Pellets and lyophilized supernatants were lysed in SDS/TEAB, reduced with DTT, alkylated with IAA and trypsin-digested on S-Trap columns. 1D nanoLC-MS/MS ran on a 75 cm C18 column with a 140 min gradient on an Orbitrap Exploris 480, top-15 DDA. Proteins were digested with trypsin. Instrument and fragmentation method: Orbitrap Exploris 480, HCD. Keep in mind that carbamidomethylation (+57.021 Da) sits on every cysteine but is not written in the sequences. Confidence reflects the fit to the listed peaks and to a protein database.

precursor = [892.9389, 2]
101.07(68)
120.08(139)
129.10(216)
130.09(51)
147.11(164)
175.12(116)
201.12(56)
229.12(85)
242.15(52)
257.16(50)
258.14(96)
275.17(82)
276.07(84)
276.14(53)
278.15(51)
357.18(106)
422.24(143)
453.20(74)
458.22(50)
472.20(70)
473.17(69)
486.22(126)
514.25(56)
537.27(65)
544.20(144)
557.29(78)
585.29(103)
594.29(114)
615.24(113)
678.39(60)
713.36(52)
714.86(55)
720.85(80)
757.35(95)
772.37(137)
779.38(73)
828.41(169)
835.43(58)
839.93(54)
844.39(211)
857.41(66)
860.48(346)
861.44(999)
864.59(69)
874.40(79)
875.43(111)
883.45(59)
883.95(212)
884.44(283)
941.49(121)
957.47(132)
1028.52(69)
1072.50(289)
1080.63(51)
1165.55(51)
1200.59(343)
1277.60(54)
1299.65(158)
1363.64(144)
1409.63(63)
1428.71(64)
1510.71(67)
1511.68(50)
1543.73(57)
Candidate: AGIDEVKDLSYGDFQK
Est. probability: 0.99
Mods: none | Molecular formula: C79H121N19O28 | Calculated monoisotopic mass: 1783.8628 Da | Bonds covered: 14 of 15 | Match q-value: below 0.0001
Explained peaks: 101.07 a2; 120.08 imm F; 129.10 y1-H2O; 130.09 y1-NH3; 147.11 y1; 201.12 LS internal; 229.12 ID internal; 242.15 b3; 257.16 y2-H2O; 258.14 y2-NH3; 275.17 y2; 276.14 FQ internal; 357.18 b4; 422.24 y3; 458.22 a5; 486.22 b5; 537.27 y4; 557.29 a6; 585.29 b6; 594.29 y5; 714.86 y12²⁺; 757.35 y6; 772.37 y13²⁺; 828.41 b8; 844.39 y7; 857.41 y15²⁺; 883.95 parent-H2O²⁺; 941.49 b9; 957.47 y8; 1028.52 b10; 1072.50 y9; 1200.59 y10; 1299.65 y11; 1363.64 b13; 1428.71 y12; 1510.71 b14; 1543.73 y13